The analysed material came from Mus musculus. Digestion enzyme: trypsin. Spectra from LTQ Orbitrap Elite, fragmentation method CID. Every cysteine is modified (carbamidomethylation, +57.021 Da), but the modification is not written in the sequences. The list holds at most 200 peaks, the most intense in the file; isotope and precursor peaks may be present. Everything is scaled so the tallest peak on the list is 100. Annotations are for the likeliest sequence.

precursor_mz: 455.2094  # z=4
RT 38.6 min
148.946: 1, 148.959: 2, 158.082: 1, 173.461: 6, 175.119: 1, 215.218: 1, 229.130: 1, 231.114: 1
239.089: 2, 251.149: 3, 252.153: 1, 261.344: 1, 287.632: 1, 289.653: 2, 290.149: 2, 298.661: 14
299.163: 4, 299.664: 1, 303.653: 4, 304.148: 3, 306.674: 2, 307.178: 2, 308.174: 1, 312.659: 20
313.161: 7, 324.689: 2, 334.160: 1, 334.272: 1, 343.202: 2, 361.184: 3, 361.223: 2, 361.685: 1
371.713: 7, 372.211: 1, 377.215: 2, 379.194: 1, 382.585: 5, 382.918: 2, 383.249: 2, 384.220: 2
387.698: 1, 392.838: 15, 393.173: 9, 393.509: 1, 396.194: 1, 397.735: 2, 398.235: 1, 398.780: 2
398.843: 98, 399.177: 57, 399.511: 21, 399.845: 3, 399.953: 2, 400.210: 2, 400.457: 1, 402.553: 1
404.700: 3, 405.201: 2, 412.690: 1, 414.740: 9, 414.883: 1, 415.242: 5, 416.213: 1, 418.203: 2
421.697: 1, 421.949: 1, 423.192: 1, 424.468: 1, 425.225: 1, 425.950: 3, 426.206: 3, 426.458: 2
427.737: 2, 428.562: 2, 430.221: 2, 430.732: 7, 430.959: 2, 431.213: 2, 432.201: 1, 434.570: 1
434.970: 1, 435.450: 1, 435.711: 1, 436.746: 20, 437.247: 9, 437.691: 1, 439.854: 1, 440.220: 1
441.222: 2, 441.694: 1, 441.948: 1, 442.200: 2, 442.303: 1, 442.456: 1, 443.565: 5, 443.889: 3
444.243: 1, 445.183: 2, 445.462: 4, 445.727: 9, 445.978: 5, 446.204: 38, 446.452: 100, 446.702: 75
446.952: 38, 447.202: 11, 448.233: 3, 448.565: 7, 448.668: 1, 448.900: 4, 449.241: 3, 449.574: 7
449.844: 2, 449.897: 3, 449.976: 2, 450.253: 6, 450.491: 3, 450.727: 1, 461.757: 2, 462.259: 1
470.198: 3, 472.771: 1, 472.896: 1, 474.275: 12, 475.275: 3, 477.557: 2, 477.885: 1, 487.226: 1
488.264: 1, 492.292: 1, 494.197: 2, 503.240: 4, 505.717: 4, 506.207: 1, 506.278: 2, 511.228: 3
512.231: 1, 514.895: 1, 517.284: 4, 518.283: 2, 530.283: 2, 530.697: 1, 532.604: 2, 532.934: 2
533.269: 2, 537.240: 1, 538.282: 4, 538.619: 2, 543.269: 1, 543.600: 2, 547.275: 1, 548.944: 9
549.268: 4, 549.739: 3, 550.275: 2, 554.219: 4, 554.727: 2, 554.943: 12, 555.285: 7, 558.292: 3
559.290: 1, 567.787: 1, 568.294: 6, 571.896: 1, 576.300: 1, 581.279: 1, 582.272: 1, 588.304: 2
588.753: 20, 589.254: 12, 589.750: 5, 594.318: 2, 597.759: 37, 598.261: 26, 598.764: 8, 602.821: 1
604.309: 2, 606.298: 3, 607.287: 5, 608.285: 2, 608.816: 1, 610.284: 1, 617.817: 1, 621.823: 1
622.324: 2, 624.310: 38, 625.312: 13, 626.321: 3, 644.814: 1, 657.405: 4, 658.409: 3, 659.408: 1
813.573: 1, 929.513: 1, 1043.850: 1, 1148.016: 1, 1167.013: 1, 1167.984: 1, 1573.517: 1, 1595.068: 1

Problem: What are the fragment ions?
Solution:
| m/z | ion |
|---|---|
| 175.119 | y1 |
| 290.149 | y2 |
| 303.653 | b6-H2O++ |
| 304.148 | b6-NH3++ |
| 312.659 | b6++ |
| 313.161 | b6++ 13C |
| 361.184 | b7++ |
| 361.685 | b7++ 13C |
| 398.843 | y11+++ |
| 399.177 | y11+++ 13C |
| 399.511 | y11+++ 13C2 |
| 399.845 | y11+++ 13C3 |
| 404.700 | b8++ |
| 405.201 | b8++ 13C |
| 412.690 | y7++ |
| 418.203 | y3 |
| 423.192 | y16++++ |
| 431.213 | b9-H2O++ |
| 440.220 | b9++ |
| 470.198 | y8++ |
| 494.197 | b5-NH3 |
| 505.717 | y9++ |
| 511.228 | b5 |
| 512.231 | b5 13C |
| 588.753 | y11-H2O++ |
| 589.254 | y11-H2O++ 13C |
| 597.759 | y11++ |
| 598.261 | y11++ 13C |
| 598.764 | y11++ 13C2 |
| 606.298 | b6-H2O |
| 607.287 | b6-NH3 |
| 608.285 | b6-NH3 13C |
| 624.310 | b6 |
| 625.312 | b6 13C |
| 626.321 | b6 13C2 |

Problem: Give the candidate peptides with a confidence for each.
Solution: QHTSGLPSAN[+0.9840]GHDPQDR
Estimated confidence: highly likely, 95%
Other contenders: n/a